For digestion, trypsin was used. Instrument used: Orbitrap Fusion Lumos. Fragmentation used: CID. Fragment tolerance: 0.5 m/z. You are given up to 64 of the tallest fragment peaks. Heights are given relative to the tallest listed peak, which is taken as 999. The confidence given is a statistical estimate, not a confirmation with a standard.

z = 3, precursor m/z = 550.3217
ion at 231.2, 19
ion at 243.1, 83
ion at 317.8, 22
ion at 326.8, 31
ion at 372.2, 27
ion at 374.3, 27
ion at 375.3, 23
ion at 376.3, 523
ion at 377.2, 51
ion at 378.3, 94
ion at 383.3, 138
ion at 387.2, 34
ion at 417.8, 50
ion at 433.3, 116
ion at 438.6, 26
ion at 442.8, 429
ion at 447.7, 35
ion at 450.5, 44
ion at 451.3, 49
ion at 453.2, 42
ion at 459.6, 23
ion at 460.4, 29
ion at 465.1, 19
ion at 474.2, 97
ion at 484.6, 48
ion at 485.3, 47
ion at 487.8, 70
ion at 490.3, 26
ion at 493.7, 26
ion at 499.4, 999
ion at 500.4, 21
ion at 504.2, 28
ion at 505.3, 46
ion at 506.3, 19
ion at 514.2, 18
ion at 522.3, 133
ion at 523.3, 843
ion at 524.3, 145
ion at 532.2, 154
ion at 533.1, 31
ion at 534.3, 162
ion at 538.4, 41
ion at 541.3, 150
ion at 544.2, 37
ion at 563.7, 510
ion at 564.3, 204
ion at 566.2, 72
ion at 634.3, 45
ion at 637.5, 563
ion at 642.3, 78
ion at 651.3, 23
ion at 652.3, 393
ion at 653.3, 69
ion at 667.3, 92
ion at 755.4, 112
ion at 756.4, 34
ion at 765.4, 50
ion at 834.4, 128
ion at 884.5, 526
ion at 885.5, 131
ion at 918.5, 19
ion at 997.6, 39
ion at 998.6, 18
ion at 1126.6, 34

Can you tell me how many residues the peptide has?
9 residues in total.

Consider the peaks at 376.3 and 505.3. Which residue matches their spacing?
It works out to 129.0, which fits glutamate (E) (residue mass 129.0).

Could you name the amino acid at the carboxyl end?
The residue is lysine (K).

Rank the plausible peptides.
[TMT6plex]-HERIHLEEK[TMT6plex] - high

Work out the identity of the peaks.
{"376.3": "y1 +K[TMT6plex]", "505.3": "y2 +E", "884.5": "y5 +HLE", "442.8": "y5^2+", "499.4": "y6^2+ +I", "652.3": "b3 +[TMT6plex]-HER", "326.8": "b3^2+", "765.4": "b4 +I", "383.3": "b4^2+", "637.5": "b8^2+", "1126.6": "b7-H2O", "563.7": "b7-H2O^2+", "377.2": "y1 iso1", "506.3": "y2 iso1", "653.3": "b3 iso1", "885.5": "y5 iso1"}

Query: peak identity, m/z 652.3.
m/z 652.3 corresponds to b3, i.e. the first 3 residues (HER), charge 1+.

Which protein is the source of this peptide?
Erythroblast membrane associated protein (Scianna blood group) (Ermap, D3Z9R6), residues 666 to 674; the same sequence is also encoded elsewhere (other genes: 2).

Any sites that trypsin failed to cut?
Cleavage was missed after R3, for a total of 1.

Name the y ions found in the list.
y1, y2, y5 and y6.